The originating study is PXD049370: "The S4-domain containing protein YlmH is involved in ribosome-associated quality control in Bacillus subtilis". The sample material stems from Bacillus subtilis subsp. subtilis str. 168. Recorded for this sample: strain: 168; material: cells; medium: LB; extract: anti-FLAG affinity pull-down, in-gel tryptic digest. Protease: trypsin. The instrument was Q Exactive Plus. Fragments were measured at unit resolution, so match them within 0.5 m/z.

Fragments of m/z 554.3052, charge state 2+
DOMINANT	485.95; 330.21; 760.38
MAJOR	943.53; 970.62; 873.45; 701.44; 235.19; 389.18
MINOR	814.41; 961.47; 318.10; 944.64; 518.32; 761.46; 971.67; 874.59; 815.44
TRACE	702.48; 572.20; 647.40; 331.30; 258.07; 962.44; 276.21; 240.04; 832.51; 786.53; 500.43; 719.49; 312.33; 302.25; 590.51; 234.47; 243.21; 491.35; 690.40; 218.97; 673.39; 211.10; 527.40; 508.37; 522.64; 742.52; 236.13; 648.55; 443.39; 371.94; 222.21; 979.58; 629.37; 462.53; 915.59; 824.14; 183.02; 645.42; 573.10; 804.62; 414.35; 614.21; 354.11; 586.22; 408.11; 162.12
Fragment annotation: 276.21: y2, 389.18: y3, 518.32: y4, 647.40: y5, 760.38: y6, 873.45: y7, 970.62: y8, 485.95: y8++, 235.19: b2, 719.49: b6, 832.51: b7, 961.47: b8, 500.43: y4-H2O, 629.37: y5-H2O, 742.52: y6-H2O, 330.21: b3-H2O, 443.39: b4-H2O, 701.44: b6-H2O, 814.41: b7-H2O, 943.53: b8-H2O, 648.55: y5 13C, 702.48: b6-H2O 13C, 761.46: y6 13C, 815.44: b7-H2O 13C, 874.59: y7 13C, 944.64: b8-H2O 13C, 962.44: b8 13C, 971.67: y8 13C
Best match: HPLIEELEK - very high
Molecular formula: C50H82N12O16
Monoisotopic mass: 1106.5972 Da
Mass error: -1.2 ppm
Intensity explained: 84%
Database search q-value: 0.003
Source protein: Uncharacterized protein YabN (yabN, P37556)
Protein positions: 39-47
Species: Bacillus subtilis
Observed mass: 1106.596 Da
Cleavage: one end was not made by the enzyme
Stretches of unproven order: none